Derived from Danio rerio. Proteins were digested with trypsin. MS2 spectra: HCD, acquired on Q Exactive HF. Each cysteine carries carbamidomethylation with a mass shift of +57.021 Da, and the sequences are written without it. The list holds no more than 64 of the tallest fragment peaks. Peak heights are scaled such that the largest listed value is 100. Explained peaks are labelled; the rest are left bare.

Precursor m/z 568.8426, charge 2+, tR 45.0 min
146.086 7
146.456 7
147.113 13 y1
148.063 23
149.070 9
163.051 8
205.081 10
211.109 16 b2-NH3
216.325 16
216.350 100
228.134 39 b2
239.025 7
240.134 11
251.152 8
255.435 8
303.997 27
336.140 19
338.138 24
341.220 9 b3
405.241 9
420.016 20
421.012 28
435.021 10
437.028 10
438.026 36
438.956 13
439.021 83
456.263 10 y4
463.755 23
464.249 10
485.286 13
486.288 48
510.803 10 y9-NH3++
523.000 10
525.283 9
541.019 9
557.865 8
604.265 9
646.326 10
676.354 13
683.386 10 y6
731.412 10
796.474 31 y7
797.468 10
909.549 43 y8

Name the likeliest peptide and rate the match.
VQILNIHTAK
Certainty: 99%